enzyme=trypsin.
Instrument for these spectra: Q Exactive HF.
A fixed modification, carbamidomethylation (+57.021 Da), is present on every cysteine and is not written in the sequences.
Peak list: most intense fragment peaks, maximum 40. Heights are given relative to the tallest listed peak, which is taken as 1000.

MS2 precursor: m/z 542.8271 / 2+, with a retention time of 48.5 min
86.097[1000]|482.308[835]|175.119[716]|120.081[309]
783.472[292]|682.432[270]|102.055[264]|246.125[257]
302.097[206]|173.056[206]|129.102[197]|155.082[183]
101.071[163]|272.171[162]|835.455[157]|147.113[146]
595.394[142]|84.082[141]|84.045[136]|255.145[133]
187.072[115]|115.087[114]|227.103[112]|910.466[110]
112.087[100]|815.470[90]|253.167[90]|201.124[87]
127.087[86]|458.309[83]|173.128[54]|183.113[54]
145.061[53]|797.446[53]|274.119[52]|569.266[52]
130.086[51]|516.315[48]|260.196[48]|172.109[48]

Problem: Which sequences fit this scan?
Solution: LRDLEGLLR
P(correct): 98%
Also possible: n/a

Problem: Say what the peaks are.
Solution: y1 at 175.119; y4 at 458.309; y7 at 815.470; b7 at 797.446; y6-H2O at 682.432; b2-NH3 at 253.167; imm E-H2O at 84.045; imm L/I at 86.097; imm E at 102.055; imm R-NH3 at 112.087
Likely also present: DGETSLPLPR, 2+, precursor 542.79. Ions: b2 at 173.056; y2 at 272.171; b3 at 302.097; y4 at 482.308; y5 at 595.394; y7 at 783.472